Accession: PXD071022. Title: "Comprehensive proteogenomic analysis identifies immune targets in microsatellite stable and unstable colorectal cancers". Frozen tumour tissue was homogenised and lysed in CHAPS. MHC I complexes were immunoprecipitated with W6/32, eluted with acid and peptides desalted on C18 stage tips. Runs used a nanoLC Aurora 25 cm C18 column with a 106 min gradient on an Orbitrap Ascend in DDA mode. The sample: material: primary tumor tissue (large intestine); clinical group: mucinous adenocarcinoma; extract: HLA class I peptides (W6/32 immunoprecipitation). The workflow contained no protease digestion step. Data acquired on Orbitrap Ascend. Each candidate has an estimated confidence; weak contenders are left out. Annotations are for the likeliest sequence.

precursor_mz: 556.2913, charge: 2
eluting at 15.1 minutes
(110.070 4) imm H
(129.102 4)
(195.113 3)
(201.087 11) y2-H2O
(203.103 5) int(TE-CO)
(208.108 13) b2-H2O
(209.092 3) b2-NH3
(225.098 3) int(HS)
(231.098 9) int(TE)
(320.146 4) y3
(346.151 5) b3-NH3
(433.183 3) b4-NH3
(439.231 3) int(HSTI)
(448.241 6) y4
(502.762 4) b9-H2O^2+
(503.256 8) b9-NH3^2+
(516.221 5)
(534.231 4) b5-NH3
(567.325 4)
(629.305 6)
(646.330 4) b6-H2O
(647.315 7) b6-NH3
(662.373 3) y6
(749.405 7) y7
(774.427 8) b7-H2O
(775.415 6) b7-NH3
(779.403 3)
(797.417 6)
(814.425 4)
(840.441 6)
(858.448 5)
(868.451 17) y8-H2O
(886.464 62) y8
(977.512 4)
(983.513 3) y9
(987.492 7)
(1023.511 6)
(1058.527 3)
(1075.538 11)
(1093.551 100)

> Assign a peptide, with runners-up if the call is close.
QPHSTIKTEA, probability 0.99

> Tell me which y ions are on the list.
y3, y4, y6, y7, y8 and y9.

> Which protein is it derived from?
Beta-galactosidase (GLB1, P16278), residues 279 to 288.

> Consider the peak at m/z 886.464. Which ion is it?
m/z 886.464 is identified as y8, representing the last 8 residues (HSTIKTEA), charge 1+.